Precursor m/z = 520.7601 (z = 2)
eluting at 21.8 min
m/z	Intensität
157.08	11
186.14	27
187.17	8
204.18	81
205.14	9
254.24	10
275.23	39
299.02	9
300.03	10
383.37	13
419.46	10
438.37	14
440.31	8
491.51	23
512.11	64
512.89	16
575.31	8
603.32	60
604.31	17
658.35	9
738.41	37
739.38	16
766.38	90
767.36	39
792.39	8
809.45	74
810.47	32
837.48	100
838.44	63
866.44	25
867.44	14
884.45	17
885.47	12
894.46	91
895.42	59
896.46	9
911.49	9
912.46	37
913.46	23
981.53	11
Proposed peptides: {"RPEGYYAGK": "99%"}
Modifications: none; Chemical formula: C47H69N13O14; Mass error: -2.9 ppm; Intensity explained: 71%; Neutral mass: 1039.506 Da; Order not fixed by the main ion series: none
Annotated peaks: {"y2+": 204.18, "y3+": 275.23, "y4+": 438.37, "y6+": 658.35, "y8+": 884.45, "b2+": 254.24, "b3+": 383.37, "b4+": 440.31, "b5+": 603.32, "b6+": 766.38, "b7+": 837.48, "b7++": 419.46, "b8+": 894.46, "y2-H2O+": 186.14, "a5+": 575.31, "y8-H2O+ or a8+": 866.44, "precursor-H2O++": 512.11, "b5+ iso1": 604.31, "b6+ iso1": 767.36, "b7+ iso1": 838.44, "y8+ iso1": 885.47, "b8+ iso1": 895.42}

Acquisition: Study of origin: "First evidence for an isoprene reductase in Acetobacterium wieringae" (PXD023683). Sample details: organism: enrichment culture (Acetobacterium wieringae and Comamonas sp.); material: cells; medium: H2/bicarbonate minimal medium; treatment: no isoprene; time: 10 days. The digestion used trypsin. Instrument: Orbitrap Fusion Lumos; fragmentation: HCD. The fragment scans are low resolution (about ±0.5 m/z).